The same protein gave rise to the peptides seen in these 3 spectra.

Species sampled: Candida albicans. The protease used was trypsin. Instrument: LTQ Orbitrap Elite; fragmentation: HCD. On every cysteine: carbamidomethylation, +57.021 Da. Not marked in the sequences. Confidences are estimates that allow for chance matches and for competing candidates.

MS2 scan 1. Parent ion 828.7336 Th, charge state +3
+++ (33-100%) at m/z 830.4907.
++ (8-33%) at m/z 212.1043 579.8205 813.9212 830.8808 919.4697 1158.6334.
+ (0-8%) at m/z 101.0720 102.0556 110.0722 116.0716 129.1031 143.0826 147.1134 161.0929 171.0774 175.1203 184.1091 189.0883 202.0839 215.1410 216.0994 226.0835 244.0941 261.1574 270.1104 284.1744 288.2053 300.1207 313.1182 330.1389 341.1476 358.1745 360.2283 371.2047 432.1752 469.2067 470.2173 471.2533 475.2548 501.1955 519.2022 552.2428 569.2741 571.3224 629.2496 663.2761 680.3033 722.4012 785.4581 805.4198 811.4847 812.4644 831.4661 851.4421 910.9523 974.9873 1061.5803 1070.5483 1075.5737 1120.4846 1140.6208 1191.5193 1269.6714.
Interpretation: STENSQPNPNEQPPLEHTLSHK
How sure: 0.99
Annotation:
  101.0720 imm Q
  102.0556 imm E
  110.0722 imm H
  129.1031 y(1)-H2O
  147.1134 y(1)
  161.0929 a(2)
  171.0774 b(2)-H2O
  189.0883 b(2)
  284.1744 y(2)
  300.1207 b(3)-H2O
  341.1476 int PNE
  371.2047 y(3)
  432.1752 b(4)
  469.2067 int PNEQ
  501.1955 b(5)-H2O
  519.2022 b(5)
  552.2428 int PNPNE
  579.8205 y(10)++
  680.3033 int PNPNEQ
  722.4012 y(6)
  813.9212 y(14)++
  851.4421 y(7)
  910.9523 y(16)-NH3++
  919.4697 y(16)++
  974.9873 y(17)-NH3++
  1061.5803 y(9)
  1140.6208 y(10)-H2O
  1158.6334 y(10)
  1269.6714 y(11)-NH3

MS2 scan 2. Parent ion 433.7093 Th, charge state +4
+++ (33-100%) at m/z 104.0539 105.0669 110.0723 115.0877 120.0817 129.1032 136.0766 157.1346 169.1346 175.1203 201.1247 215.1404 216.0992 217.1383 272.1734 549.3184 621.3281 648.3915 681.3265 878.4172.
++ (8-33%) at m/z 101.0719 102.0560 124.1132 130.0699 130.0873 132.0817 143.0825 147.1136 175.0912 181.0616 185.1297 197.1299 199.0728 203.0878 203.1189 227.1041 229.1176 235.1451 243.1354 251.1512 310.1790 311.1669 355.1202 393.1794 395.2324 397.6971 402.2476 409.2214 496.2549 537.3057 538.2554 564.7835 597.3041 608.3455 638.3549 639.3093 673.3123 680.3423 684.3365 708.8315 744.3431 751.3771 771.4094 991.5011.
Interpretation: LMAAGCHLGHSTSSFR
How sure: 0.99
Annotation:
  104.0539 imm M
  110.0723 imm H
  120.0817 imm F
  175.1203 y(1)
  217.1383 a(2)
  355.1202 int GCH
  409.2214 y(3)
  496.2549 y(4)
  564.7835 y(10)++
  597.3041 y(5)
  673.3123 y(12)++
  684.3365 y(6)
  708.8315 y(13)++
  744.3431 y(14)++
  878.4172 y(8)
  991.5011 y(9)

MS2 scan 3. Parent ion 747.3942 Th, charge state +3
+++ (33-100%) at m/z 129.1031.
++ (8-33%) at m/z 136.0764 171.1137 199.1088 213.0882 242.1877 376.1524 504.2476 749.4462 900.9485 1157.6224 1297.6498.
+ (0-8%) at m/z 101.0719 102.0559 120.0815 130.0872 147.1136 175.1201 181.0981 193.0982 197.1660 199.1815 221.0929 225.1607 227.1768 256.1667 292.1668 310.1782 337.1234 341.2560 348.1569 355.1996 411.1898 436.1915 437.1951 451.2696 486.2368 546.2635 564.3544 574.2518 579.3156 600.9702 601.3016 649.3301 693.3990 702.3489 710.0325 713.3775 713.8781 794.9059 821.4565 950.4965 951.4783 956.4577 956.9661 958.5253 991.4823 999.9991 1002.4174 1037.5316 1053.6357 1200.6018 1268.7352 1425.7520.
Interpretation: LKPTPDYKPYSEQELYIR
How sure: 0.99
Annotation:
  101.0719 imm Q
  102.0559 imm E
  136.0764 imm Y
  175.1201 y(1)
  225.1607 b(2)-NH3
  242.1877 b(2)
  348.1569 int PYS
  376.1524 int PDY
  411.1898 int PTPD
  451.2696 y(3)
  504.2476 int PDYK
  564.3544 y(4)
  574.2518 int PTPDY
  601.3016 int PDYKP
  649.3301 y(10)++
  693.3990 y(5)
  702.3489 int PTPDYK
  713.3775 y(11)++
  713.8781 y(11)++ iso1
  794.9059 y(12)++
  821.4565 y(6)
  900.9485 y(14)++
  950.4965 y(7)
  951.4783 y(15)++
  991.4823 y(16)-NH3++
  999.9991 y(16)++
  1037.5316 y(8)
  1200.6018 y(9)
  1297.6498 y(10)
  1425.7520 y(11)

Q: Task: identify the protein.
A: Mitochondrial 37S ribosomal protein MRP4 (CAALFM_C603730CA, A0A1D8PQ89).

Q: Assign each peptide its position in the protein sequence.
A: STENSQPNPNEQPPLEHTLSHK (27-48), LKPTPDYKPYSEQELYIR (185-202), LMAAGCHLGHSTSSFR (241-256).

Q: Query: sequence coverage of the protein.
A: 12% of the protein: 56 of 460 residues.